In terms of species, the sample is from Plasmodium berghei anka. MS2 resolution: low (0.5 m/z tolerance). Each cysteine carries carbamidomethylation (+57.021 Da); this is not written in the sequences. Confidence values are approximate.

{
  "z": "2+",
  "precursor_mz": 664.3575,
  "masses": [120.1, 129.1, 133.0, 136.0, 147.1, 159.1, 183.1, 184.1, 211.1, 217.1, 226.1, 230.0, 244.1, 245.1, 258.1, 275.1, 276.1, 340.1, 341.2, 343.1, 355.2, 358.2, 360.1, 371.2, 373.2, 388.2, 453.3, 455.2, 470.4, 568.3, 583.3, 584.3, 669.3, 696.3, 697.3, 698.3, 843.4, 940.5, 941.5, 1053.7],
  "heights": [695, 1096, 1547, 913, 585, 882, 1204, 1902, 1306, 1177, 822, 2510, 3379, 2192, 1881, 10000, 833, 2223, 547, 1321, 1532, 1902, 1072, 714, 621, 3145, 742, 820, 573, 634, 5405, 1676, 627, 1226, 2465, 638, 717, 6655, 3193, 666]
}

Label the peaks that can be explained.
147.1 y1 +K
244.1 y2 +P
373.2 y3 +E
583.3 y5 +PI
696.3 y6 +L
843.4 y7 +F
940.5 y8 +P
1053.7 y9 +L
275.1 b2 +CN
388.2 b3 +L
129.1 y1-H2O
226.1 y2-H2O
355.2 y3-H2O
258.1 b2-NH3
371.2 b3-NH3
133.0 a1
360.1 a3
120.1 imm(F)
584.3 y5 isotope
941.5 y8 isotope

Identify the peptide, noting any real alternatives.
{"CNLPFLPIEPK": "99%"}